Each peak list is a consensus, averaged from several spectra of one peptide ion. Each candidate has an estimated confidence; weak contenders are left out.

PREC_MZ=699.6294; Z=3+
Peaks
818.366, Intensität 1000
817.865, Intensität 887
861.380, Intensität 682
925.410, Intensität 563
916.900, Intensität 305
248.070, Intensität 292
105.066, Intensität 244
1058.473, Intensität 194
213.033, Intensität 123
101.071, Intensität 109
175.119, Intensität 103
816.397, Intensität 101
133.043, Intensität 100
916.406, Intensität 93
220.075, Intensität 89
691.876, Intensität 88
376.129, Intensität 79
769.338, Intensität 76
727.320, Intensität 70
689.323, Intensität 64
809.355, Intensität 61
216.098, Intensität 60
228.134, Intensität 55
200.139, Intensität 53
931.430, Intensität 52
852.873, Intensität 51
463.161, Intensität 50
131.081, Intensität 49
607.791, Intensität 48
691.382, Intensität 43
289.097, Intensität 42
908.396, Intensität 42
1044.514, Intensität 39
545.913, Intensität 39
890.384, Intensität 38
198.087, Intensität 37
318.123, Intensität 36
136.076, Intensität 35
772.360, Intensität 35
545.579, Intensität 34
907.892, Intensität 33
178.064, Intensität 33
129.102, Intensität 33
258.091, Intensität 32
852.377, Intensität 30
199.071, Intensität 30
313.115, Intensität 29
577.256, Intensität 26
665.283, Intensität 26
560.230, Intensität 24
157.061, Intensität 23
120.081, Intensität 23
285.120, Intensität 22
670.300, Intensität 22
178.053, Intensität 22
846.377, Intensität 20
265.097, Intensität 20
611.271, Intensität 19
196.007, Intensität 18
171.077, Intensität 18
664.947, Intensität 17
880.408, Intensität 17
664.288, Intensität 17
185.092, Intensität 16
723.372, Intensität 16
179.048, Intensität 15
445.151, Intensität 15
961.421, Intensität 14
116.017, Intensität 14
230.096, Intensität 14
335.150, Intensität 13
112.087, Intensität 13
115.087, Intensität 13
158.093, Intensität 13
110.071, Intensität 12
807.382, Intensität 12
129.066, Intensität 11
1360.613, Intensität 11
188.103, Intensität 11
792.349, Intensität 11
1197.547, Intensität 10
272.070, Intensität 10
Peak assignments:
101.07 → immonium Q
112.09 → immonium R-NH3
120.08 → immonium F
133.04 → immonium C(cam)
136.08 → immonium Y
158.09 → y1-NH3
175.12 → y1
185.09 → int SP
188.10 → int QS-CO
198.09 → int QS-H2O
216.10 → int QS
220.08 → a2
230.10 → int PC(cam)-CO
248.07 → b2
258.09 → int PC(cam)
289.10 → int C(cam)Q
318.12 → y2-NH3
335.15 → y2
376.13 → b3
445.15 → b4-H2O
463.16 → b4
577.26 → int PC(cam)YR
607.79 → y10^2
670.30 → y5
689.32 → y11^2
727.32 → y6
769.34 → y12^2
809.36 → y13-NH3^2
817.87 → y13^2
818.37 → y13^2 13C
852.38 → y14-H2O^2
852.87 → y14-NH3^2
861.38 → y14^2
890.38 → y7
916.41 → y15-H2O^2
916.90 → y15-NH3^2
925.41 → y15^2
961.42 → y8
1058.47 → y9
1197.55 → y10-NH3
1360.61 → y11-NH3
Candidate: SC(cam)QSPC(cam)YRPAYGSTFC(cam)R, almost certain
Mods: carbamidomethylation on C2, carbamidomethylation on C6 and carbamidomethylation on C16 | Formula: C87H129N27O28S3 | Monoisotopic mass: 2095.8663 Da | Explained intensity: 78% | Cleavages seen: 13 of 16 | Protein match: Keratin-associated protein 13-2 (KRTAP13-2, Q52LG2) | Residues: 156-172 | Organism: Homo sapiens

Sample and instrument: Taxon: Homo sapiens. How were the ions fragmented? By HCD.